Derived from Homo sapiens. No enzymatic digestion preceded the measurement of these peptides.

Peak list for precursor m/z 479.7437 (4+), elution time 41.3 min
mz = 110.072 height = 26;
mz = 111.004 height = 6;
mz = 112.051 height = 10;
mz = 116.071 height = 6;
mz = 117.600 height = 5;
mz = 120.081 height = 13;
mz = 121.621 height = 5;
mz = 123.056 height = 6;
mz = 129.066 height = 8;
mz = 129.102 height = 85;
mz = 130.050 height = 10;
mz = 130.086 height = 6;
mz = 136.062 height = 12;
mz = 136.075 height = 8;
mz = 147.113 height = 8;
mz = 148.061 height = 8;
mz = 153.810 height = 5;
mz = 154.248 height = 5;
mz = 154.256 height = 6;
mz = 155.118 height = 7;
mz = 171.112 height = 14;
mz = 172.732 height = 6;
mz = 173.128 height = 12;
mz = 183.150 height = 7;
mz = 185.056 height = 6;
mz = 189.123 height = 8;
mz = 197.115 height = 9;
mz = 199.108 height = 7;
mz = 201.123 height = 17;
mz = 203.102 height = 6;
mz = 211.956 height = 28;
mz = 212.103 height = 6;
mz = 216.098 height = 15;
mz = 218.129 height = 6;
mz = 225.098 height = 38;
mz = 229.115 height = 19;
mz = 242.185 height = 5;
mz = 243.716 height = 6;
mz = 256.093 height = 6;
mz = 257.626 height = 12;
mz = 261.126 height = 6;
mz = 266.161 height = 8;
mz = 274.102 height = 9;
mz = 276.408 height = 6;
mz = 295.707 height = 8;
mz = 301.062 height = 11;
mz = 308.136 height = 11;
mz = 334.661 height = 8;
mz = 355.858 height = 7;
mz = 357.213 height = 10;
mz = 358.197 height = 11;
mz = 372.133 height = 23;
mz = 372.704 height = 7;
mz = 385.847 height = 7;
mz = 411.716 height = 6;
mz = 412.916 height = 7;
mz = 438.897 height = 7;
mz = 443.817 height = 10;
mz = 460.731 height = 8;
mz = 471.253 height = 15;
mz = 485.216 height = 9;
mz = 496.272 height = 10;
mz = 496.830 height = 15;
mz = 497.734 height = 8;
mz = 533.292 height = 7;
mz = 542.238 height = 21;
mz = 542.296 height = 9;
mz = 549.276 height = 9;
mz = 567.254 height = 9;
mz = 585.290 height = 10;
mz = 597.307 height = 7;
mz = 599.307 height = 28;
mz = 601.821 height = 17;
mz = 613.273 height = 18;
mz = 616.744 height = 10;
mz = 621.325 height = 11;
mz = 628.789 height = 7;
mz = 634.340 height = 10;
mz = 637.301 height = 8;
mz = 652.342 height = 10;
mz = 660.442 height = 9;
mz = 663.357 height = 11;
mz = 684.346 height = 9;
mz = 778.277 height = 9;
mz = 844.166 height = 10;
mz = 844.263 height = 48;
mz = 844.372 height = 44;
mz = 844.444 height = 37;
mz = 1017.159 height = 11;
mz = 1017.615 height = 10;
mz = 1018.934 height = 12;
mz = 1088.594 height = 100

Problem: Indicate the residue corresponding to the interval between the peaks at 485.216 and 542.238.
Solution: The interval measures 57.022 and matches glycine (G), residue mass 57.021.

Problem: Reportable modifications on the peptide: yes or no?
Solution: Yes, the peptide has oxidation on M3.

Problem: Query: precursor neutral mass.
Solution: A neutral mass of 1914.946 Da follows from (m/z − 1.00728) × 4.

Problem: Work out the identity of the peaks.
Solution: 189.123: y2 +LG | 533.292: y5 +KES | 634.340: y6 +T | 496.272: y9^2+ +TQK | 1088.594: y10 +P | 601.821: y11^2+ +N | 652.342: y12^2+ +T | 225.098: b2 +SH | 372.133: b3 +M[Oxidation] | 485.216: b4 +L | 542.238: b5 +G | 613.273: b6 +A | 171.112: y2-H2O | 308.136: b3-CH4SO | 549.276: b6-CH4SO | 110.072: imm. H

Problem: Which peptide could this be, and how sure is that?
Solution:
#1 SHM[Oxidation]LGATNPTQKTKESLG [0.99]